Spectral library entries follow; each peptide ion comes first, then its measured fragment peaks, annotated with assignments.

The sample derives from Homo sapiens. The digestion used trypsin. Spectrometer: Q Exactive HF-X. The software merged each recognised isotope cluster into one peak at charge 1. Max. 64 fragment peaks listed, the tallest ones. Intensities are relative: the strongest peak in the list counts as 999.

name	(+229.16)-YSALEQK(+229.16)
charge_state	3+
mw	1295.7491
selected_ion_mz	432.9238
mz,Rel. Int.,annotation
101.071,65,immonium Q
102.055,195,immonium E
110.072,886,
120.081,220,
133.043,73,
136.076,113,immonium Y
157.126,45,
173.150,62,
175.119,98,
176.160,42,
185.093,68,
186.153,44,
188.160,42,
213.087,152,
215.098,59,
228.098,88,
230.171,999,whole tag
234.124,170,
243.666,49,
248.181,79,
249.172,173,
274.104,86,
277.167,211,
296.125,68,
301.244,60,
313.244,44,
329.240,135,
371.157,65,
376.277,702,y1
393.235,143,b1
416.272,46,
429.795,71,
440.230,44,
442.323,49,
450.326,95,
452.271,61,a2
462.257,80,b2-H2O
463.309,189,
480.267,459,b2
487.309,274,y2-NH3
503.304,70,
504.335,236,y2
514.320,846,
523.309,254,a3
533.294,56,b3-H2O
551.304,733,b3
598.341,101,
600.369,174,
615.369,68,y3-H2O
633.379,47,y3
634.382,52,
664.388,60,b4
665.392,91,
702.487,79,
771.587,60,
799.583,302,
816.609,94,
900.649,144,
927.642,734,
998.715,458,
1026.709,565,
1135.775,231,
1164.772,199,
1376.852,131,
$$$$
Certainty: 99%

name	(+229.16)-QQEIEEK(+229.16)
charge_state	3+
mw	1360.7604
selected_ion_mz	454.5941
mz,Rel. Int.,annotation
101.071,52,immonium Q
102.055,480,immonium E
110.072,205,
120.081,52,
136.076,123,
158.093,47,
167.082,33,
173.150,74,
175.119,275,
176.160,49,
186.154,34,
188.160,41,
195.077,76,
197.129,83,
212.624,44,
213.087,62,
215.140,46,
229.651,45,
230.171,859,whole tag
241.083,148,
243.648,34,
244.158,75,y2-H2O 2+
248.182,52,
248.644,66,
313.208,46,
313.244,31,
330.235,121,a1
345.198,60,
358.230,617,b1
375.257,377,
376.277,778,y1
386.261,42,
402.220,54,
469.262,40,b2-NH3
477.323,43,
486.288,797,b2
487.310,97,y2-H2O
505.320,574,y2
507.278,55,
571.309,31,
587.337,414,a3
598.305,62,b3-NH3
615.332,999,b3
616.353,111,y3-H2O
634.363,626,y3
646.466,40,
674.462,54,
681.400,56,
700.421,43,a4
702.457,53,
728.417,101,b4
747.447,60,y4
915.581,123,
953.584,49,
1017.607,128,
1204.671,164,
1204.791,39,
1361.798,181,
1361.913,60,
1499.809,57,
1503.834,31,
1505.825,35,
1657.939,167,
1660.947,86,
$$$$
Certainty: 99%

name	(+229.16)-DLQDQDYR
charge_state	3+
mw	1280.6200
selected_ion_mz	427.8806
mz,Rel. Int.,annotation
101.071,126,immonium Q
102.055,36,
110.072,262,
112.087,50,immonium R-NH3
115.087,41,
116.071,42,
120.081,34,
133.061,44,
136.076,257,immonium Y
139.051,24,
155.082,22,
157.126,34,
158.093,105,y1-NH3
173.150,39,
175.119,404,y1
175.157,20,
176.160,20,
181.061,66,
188.160,21,
199.072,48,
206.093,60,
209.056,19,
215.164,20,
215.174,27,
223.171,24,
226.083,38,
227.067,57,
230.171,504,whole tag
244.093,29,internal QD
247.197,24,
248.182,100,
251.102,68,
258.690,32,
273.213,138,
287.197,18,
313.245,20,
315.260,19,
321.157,80,y2-NH3
330.271,21,
338.183,857,y2
342.094,20,
343.256,26,
344.214,43,
345.198,999,b1
359.121,21,internal DQD
376.277,116,
386.260,25,
414.289,19,
430.287,217,a2
436.184,17,y3-NH3
453.210,109,y3
457.298,18,
458.283,456,b2
459.314,18,
475.309,407,
507.318,16,
546.232,16,
558.348,20,a3
564.243,119,y4-NH3
581.270,84,y4
586.342,90,b3
684.341,31,b4-NH3
696.297,82,y5
701.370,59,b4
$$$$
Certainty: 99%

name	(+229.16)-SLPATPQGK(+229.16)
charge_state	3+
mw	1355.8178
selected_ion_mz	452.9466
mz,Rel. Int.,annotation
101.071,34,immonium Q
110.072,68,
115.087,156,
120.081,48,
136.076,44,
153.103,39,
157.098,47,
157.126,37,
158.093,24,
167.082,30,
169.098,23,internal PA
169.134,64,
173.150,36,
175.119,99,
176.160,28,
181.098,25,
185.093,37,
186.154,24,
188.160,30,
198.124,76,internal PQ-CO
214.594,28,
214.601,25,
215.139,38,
224.140,24,
226.119,130,internal PQ
230.171,573,whole tag
251.127,32,
273.213,22,
289.208,75,a1
301.208,53,
317.203,422,b1
374.266,38,
376.277,387,y1
400.276,22,
402.257,174,
402.292,198,a2
412.277,67,b2-H2O
430.288,999,b2
433.298,785,y2
473.331,56,
475.345,121,
483.349,22,
487.309,60,
501.325,130,
527.341,136,b3
543.347,140,y3-H2O
544.331,319,y3-NH3
545.280,23,
558.346,50,
561.358,425,y3
570.383,199,a4
572.398,234,
584.362,73,
598.378,504,b4
602.373,121,
641.383,137,y4-NH3
653.420,52,
655.399,58,
658.411,374,y4
669.416,28,
671.431,83,a5
681.416,57,b5-H2O
699.426,71,b5
750.474,161,
$$$$
Certainty: 99%